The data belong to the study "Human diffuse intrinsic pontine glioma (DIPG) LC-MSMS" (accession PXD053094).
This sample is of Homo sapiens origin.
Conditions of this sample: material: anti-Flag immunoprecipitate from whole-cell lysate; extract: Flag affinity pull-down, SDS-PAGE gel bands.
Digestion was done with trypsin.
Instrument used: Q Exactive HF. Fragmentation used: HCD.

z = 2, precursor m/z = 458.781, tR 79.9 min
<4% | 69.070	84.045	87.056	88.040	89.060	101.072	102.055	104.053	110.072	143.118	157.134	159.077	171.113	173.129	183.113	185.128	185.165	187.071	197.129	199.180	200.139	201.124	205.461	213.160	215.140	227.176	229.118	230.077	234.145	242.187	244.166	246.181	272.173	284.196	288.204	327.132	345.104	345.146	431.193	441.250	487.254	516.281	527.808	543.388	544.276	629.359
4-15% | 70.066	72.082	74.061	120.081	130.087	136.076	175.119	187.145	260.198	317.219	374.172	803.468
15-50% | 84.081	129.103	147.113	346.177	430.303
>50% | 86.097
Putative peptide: LD(-h2o)YILGLK (confidence 70%)
Observed mass: 915.547 Da
Ion assignments: 84.081: imm K-NH3, 86.097: imm L/I, 129.103: y1-H2O, 130.087: y1-NH3, 136.076: imm Y, 143.118: LG-CO internal, 147.113: y1, 171.113: LG internal, 183.113: a2, 199.180: IL-CO internal, 227.176: IL internal, 242.187: y2-H2O, 260.198: y2, 284.196: ILG internal, 317.219: y3, 346.177: a3, 374.172: b3, 430.303: y4, 487.254: b4, 543.388: y5, 803.468: y7